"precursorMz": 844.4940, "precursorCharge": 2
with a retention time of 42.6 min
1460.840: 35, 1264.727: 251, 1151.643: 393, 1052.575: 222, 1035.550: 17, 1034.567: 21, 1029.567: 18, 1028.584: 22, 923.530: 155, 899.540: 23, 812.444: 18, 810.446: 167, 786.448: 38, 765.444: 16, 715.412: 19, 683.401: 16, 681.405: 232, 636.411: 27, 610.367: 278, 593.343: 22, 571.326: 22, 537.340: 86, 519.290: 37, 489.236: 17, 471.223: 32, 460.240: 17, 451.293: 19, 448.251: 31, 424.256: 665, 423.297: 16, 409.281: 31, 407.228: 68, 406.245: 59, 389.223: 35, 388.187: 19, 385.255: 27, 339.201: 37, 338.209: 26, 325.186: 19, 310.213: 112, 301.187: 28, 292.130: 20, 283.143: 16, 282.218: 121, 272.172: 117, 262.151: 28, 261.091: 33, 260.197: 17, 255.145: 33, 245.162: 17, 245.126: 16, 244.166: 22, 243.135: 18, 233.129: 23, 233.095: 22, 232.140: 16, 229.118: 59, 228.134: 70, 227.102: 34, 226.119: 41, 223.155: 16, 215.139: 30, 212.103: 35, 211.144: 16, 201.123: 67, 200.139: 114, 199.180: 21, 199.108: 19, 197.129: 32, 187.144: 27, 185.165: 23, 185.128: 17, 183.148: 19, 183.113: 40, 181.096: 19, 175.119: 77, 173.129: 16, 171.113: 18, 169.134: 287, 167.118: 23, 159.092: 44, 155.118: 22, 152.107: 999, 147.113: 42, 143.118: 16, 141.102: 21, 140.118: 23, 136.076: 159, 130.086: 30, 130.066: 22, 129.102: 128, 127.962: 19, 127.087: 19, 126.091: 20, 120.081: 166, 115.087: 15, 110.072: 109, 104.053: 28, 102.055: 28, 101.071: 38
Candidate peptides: {"NLK[Crotonyl]IVELEAPQLPR": "99%"}
Formula: C77H130N20O22
Theoretical neutral mass: 1686.9669 Da
Mass error: +3.9 ppm
Intensity explained: 54%
Bonds covered: 11 of 13
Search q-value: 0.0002
From protein: D-methionine-binding lipoprotein MetQ (metQ, Q8X8V9)
Position in protein: 176-189
Taxon: Escherichia coli
Residues the ladder does not order: N1-L2, P10-Q11
What each peak is: 101.071 -> Q immonium, 102.055 -> E immonium, 175.119 -> y1, 183.148 -> internal-LP-CO, 200.139 -> a2, 201.123 -> internal-VE-CO, 211.144 -> internal-LP, 215.139 -> internal-EL-CO, 226.119 -> internal-PQ, 228.134 -> b2, 229.118 -> internal-VE, 243.135 -> internal-EL, 255.145 -> y2-NH3, 272.172 -> y2, 282.218 -> internal-LK[Crotonyl]-CO, 310.213 -> internal-LK[Crotonyl], 339.201 -> internal-PQL, 385.255 -> y3, 406.245 -> b3-H2O, 407.228 -> b3-NH3, 409.281 -> internal-K[Crotonyl]IV, 423.297 -> internal-LK[Crotonyl]I, 424.256 -> b3, 537.340 -> b4, 593.343 -> y5-NH3, 610.367 -> y5, 636.411 -> b5, 681.405 -> y6, 765.444 -> b6, 810.446 -> y7, 923.530 -> y8, 1034.567 -> y9-H2O, 1035.550 -> y9-NH3, 1052.575 -> y9, 1151.643 -> y10, 1264.727 -> y11, 1460.840 -> y12

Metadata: Derived from Escherichia coli. Conditions of this sample: material: whole-cell protein; genotype: wild type; extract: crotonyl-lysine peptide enrichment. Protein cleavage by trypsin. Mass spectrometer Q Exactive, fragmentation HCD.